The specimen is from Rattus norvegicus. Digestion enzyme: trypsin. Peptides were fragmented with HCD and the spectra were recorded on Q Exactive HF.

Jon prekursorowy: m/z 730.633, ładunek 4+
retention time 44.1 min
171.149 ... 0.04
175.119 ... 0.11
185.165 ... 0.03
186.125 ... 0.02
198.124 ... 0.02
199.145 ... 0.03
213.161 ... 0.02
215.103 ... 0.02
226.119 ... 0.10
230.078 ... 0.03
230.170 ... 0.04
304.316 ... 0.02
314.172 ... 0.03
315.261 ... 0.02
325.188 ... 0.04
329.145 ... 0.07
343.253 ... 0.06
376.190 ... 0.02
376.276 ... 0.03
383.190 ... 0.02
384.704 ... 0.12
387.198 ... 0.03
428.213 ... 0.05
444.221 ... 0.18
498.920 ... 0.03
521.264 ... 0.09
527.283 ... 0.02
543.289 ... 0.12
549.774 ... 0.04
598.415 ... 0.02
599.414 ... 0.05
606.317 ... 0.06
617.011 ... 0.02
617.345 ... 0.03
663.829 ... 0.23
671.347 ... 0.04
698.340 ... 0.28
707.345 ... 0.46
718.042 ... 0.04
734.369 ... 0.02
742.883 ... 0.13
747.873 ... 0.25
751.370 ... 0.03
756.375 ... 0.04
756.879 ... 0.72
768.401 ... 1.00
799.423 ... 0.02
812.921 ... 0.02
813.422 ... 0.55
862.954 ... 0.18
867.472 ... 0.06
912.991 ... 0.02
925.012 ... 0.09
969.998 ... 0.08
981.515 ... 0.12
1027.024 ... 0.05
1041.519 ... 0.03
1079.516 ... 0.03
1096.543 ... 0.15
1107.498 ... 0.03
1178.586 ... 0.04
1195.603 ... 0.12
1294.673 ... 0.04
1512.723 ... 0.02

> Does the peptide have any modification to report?
Yes, this peptide carries a TMT 6/10/11-plex tag on the N-terminus.

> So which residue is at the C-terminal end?
Arginine (R)

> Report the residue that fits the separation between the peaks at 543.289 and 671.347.
The peaks are 128.058 apart, matching glutamine (Q) with residue mass 128.059.

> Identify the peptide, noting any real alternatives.
* [TMT6plex]-DRPQEADGIDSVIVVDNVPQVGPDR, very strong

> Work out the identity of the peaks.
175.119 → y1
387.198 → y3
444.221 → y4
543.289 → y5
671.347 → y6
768.401 → y7
384.704 → y7^2
867.472 → y8
981.515 → y9
1096.543 → y10
1195.603 → y11
1294.673 → y12
1041.519 → b7
521.264 → b7^2
549.774 → b8^2
606.317 → b9^2
663.829 → b10^2
707.345 → b11^2
756.879 → b12^2
813.422 → b13^2
862.954 → b14^2
969.998 → b16^2
1027.024 → b17^2
751.370 → y7-NH3
376.190 → y7-NH3^2
1079.516 → y10-NH3
1178.586 → y11-NH3
698.340 → b11-H2O^2
747.873 → b12-H2O^2
171.149 → int VV-CO
185.165 → int VI-CO
198.124 → int PQ-CO
199.145 → int VV
213.161 → int VI
215.103 → int VD
226.119 → int PQ
230.078 → int DN
314.172 → int VVD
325.188 → int VPQ
329.145 → int QEA
428.213 → int VVDN
230.170 → whole tag

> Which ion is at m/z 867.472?
The peak at m/z 867.472 comes from y8, that is, the last 8 residues (VPQVGPDR), charge 1+.

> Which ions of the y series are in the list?
y1, y3, y4, y5, y6, y7, y8, y9, y10, y11 and y12.